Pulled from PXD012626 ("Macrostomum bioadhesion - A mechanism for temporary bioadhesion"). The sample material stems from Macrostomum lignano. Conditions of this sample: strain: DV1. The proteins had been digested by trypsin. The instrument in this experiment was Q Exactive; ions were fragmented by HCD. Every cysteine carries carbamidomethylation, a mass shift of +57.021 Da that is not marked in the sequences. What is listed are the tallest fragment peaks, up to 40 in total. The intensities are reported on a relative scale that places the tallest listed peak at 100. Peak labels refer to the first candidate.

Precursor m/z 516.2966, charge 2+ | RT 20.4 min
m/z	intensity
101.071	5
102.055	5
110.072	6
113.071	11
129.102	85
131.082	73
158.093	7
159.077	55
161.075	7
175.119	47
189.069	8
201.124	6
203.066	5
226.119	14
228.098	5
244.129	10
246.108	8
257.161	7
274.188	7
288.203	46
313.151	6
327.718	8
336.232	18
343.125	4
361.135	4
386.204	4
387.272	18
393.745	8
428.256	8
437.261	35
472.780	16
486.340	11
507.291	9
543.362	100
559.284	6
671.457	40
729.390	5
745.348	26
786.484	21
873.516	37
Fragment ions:
175.12  y1
274.19  y2
387.27  y3
486.34  y4
543.36  y5
671.46  y6
336.23  y6^2+
786.48  y7
393.75  y7^2+
873.52  y8
437.26  y8^2+
472.78  y9^2+
159.08  b2
246.11  b3
361.14  b4
158.09  y1-NH3
257.16  y2-NH3
327.72  y6-NH3^2+
428.26  y8-H2O^2+
228.10  b3-H2O
343.13  b4-H2O
131.08  a2
507.29  precursor-H2O^2+
203.07  internal SD
244.13  internal DK
Best candidate: SASDKGVLVR
Probability correct: 99%
Other candidates: none in contention
Mods: none | Precursor error: +1.5 ppm | Share of listed intensity explained: 70% | Neutral mass: 1030.579 Da | Order not shown by the fragments: none